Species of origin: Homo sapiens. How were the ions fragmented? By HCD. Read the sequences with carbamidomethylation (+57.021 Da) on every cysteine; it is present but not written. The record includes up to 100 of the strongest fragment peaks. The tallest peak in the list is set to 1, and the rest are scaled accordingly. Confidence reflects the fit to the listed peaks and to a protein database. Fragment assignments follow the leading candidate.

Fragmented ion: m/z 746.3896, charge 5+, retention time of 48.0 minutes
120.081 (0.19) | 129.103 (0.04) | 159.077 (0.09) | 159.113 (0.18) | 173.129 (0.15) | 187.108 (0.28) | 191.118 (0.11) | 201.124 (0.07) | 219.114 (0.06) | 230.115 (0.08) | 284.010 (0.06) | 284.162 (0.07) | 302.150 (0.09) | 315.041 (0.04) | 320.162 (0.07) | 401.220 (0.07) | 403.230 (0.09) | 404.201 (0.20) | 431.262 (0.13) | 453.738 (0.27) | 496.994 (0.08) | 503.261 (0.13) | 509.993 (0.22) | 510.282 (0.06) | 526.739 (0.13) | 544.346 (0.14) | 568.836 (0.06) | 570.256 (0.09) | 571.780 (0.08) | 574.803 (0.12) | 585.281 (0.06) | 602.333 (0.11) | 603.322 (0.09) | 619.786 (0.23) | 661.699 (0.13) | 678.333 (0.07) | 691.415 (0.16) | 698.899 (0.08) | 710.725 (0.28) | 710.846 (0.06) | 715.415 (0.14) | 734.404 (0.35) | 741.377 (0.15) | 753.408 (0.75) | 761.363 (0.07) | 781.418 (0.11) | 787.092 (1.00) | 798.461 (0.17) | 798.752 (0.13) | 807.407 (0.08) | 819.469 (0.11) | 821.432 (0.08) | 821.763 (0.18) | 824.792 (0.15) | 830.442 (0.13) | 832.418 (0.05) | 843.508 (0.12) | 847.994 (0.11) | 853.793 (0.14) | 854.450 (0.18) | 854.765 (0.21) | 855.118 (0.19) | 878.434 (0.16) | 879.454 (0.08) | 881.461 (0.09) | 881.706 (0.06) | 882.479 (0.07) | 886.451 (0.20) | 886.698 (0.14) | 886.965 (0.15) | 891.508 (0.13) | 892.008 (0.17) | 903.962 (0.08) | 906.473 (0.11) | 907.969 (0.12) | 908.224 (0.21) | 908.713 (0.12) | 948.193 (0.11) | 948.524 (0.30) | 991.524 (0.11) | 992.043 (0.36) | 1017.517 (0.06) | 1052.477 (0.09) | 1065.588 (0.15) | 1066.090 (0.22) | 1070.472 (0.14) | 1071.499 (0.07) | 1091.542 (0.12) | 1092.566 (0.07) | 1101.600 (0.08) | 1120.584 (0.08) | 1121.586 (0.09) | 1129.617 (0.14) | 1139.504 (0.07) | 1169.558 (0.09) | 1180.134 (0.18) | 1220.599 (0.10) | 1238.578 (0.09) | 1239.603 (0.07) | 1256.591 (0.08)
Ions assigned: 787.092 is y23+++; 753.408 is y22+++; 992.043 is y19++; 734.404 is y21+++; 948.524 is y18++; 710.725 is y20+++; 187.108 is b2+; 619.786 is b13-H2O++; 1066.090 is y20++ 13C; 120.081 is imm(F); 159.113 is a2+; 1180.134 is y23++; 892.008 is y17++ 13C; 798.461 is y15++; 173.129 is internal-SI-CO; 824.792 is y24+++; 1065.588 is y20++; 1129.617 is y22++; 715.415 is y7+; 1070.472 is b11+; 853.793 is y25+++; 526.739 is b11-H2O++; 661.699 is y19+++; 891.508 is y17++; 503.261 is y5+; 843.508 is y8+; 948.193 is y28+++; 191.118 is internal-AF-CO; 602.333 is y6+; 847.994 is y16++; 1169.558 is b12+; 1052.477 is b11-H2O+; 159.077 is internal-AS; 1238.578 is b13-H2O+; 1120.584 is y22-H2O++; 230.115 is internal-TGA; 1256.591 is b13+; 1092.566 is y21-NH3++; 201.124 is internal-SI; 284.162 is internal-PSV; 585.281 is b12++; 219.114 is internal-AF; 568.836 is y11++
Best candidate: VSSDTASHTPSVSITGAFSNSVSLKMGHVKLVSSPGR - 0.99
Mods: none
Calculated monoisotopic mass: 3726.8999 Da
Precursor error: +3.1 ppm
Protein: Uncharacterized protein C19orf44 (C19orf44, Q9H6X5)
Residues: 303-339
Protein's organism: Homo sapiens